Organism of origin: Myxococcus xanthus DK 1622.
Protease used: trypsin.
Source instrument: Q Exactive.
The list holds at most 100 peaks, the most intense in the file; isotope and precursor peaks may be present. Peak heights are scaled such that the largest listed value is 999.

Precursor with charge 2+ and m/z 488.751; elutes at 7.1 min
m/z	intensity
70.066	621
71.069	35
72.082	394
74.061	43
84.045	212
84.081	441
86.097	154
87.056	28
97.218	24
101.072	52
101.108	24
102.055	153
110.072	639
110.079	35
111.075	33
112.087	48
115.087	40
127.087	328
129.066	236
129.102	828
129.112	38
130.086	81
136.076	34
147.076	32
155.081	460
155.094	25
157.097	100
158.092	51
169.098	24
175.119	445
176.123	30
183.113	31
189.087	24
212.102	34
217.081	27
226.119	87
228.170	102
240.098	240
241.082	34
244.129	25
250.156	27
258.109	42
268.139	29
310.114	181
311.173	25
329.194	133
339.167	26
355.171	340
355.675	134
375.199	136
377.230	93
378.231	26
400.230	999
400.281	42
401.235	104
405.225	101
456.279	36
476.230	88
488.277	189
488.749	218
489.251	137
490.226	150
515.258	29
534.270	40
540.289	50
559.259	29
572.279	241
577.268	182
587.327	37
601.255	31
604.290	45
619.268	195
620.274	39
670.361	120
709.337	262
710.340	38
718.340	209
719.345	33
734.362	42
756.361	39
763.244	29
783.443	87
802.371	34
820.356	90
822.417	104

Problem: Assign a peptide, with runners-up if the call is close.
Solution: GPLHGDPQR
Probability correct: 99%

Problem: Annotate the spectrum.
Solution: 175.12: y1 +R, 400.23: y3 +PQ, 515.26: y4 +D, 572.28: y5 +G, 709.34: y6 +H, 355.17: y6(2+), 822.42: y7 +L, 155.08: b2 +GP, 405.23: b4 +LH, 577.27: b6 +GD, 158.09: y1-NH3, 250.16: b3-H2O, 559.26: b6-H2O, 127.09: a2, 377.23: a4, 488.75: precursor(2+), 226.12: internal PQ, 310.11: internal HGD, 70.07: immonium P, 84.05: immonium Q-NH3, 86.10: immonium L/I, 101.07: immonium Q, 110.07: immonium H, 112.09: immonium R-NH3, 129.11: immonium R, 71.07: immonium P 13C, 111.08: immonium H 13C, 176.12: y1 13C, 355.68: y6(2+) 13C, 378.23: a4 13C, 401.24: y3 13C, 489.25: precursor(2+) 13C, 710.34: y6 13C